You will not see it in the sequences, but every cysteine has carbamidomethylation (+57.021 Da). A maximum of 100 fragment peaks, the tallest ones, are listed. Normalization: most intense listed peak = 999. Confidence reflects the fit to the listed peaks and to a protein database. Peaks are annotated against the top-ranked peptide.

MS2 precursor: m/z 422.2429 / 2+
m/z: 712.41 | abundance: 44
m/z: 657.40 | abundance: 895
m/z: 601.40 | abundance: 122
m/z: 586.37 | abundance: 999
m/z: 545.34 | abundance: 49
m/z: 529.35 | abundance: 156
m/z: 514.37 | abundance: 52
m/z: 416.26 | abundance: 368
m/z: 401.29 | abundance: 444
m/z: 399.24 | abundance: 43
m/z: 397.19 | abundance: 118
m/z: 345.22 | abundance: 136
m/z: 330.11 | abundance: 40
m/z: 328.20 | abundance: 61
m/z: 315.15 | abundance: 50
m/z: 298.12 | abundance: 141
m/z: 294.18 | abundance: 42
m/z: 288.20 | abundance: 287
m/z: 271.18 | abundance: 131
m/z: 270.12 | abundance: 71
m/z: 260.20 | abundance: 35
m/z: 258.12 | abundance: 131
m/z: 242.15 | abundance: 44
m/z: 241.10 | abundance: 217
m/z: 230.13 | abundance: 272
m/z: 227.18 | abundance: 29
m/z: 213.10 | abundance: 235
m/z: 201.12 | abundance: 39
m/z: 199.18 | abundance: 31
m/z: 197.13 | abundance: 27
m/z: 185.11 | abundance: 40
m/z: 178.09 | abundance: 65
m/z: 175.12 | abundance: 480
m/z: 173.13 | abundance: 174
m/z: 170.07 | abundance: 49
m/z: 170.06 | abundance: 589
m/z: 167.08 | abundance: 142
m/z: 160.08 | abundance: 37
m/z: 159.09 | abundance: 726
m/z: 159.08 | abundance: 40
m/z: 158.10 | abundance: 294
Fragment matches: 175.12 -> y1 +R, 288.20 -> y2 +I, 345.22 -> y3 +G, 416.26 -> y4 +A, 529.35 -> y5 +L, 586.37 -> y6 +G, 657.40 -> y7 +A, 258.12 -> b2 +WA, 315.15 -> b3 +G, 271.18 -> y2-NH3, 328.20 -> y3-NH3, 399.24 -> y4-NH3, 230.13 -> a2, 242.15 -> AGL internal, 159.09 -> W immonium
Suggested sequence: WAGLAGIR
Confidence: 90%
PTMs: none | Elemental formula: C39H62N12O9 | Theoretical neutral mass: 842.4763 Da | Measured neutral mass: 842.471 Da

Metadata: Peptides were produced with trypsin as the protease. Measured on Q Exactive.